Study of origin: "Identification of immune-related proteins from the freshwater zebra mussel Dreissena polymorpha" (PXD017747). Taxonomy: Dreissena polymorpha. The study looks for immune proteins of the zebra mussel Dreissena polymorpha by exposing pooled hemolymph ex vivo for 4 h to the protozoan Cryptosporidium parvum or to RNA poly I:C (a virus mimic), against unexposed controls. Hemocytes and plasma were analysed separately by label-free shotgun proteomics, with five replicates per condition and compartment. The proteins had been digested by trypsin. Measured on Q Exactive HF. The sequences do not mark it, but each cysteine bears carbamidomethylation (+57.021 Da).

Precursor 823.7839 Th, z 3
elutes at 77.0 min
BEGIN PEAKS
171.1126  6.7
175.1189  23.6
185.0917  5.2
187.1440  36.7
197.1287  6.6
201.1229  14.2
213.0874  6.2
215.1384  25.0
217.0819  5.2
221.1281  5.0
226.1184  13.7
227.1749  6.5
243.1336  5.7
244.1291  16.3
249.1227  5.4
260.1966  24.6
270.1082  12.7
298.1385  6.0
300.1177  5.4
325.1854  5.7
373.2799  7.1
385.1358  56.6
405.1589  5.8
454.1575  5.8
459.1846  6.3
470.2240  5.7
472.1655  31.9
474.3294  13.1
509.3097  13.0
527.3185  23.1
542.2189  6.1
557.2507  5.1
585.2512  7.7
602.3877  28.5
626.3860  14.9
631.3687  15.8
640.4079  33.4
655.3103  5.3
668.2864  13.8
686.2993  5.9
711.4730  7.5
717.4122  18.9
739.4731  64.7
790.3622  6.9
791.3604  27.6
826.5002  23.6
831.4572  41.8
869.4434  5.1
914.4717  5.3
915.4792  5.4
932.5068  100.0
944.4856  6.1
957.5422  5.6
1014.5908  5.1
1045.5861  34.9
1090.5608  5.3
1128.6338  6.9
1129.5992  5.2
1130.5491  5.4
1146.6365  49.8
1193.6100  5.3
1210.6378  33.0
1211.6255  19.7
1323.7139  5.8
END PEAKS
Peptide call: GLDKLLVSPDGDITITNDGATILK (almost certain, 99%)
Mods: none
Calculated monoisotopic mass: 2468.3374 Da
Mass error: -3.0 ppm
Intensity explained: 70%
Source protein: T-complex protein 1 subunit epsilon (DPMN_078867, A0A9D3YRZ6)
Location: 56-79
Organism: Dreissena polymorpha
Neutral mass: 2468.330 Da
Order taken from the database: G1-L2, D3-L5, P9-D12, G19-A20, L23-K24
Matched peaks: b2 = 171.1126 | SP internal = 185.0917 | y3++ = 187.1440 | IT-H2O internal = 197.1287 | PD internal = 213.0874 | IT internal = 215.1384 | LL internal = 227.1749 | DK internal = 244.1291 | y2 = 260.1966 | PDG internal = 270.1082 | SPD internal = 300.1177 | y3 = 373.2799 | PDGD internal = 385.1358 | y4 = 474.3294 | b5-H2O = 509.3097 | b5 = 527.3185 | y6 = 602.3877 | b6 = 640.4079 | a7 = 711.4730 | y7 = 717.4122 | b7 = 739.4731 | b8 = 826.5002 | y8 = 831.4572 | y18++ = 915.4792 | y9 = 932.5068 | y10 = 1045.5861 | y11-H2O = 1128.6338 | y11-NH3 = 1129.5992 | y11 = 1146.6365 | b12-NH3 = 1193.6100 | b12 = 1210.6378 | b13 = 1323.7139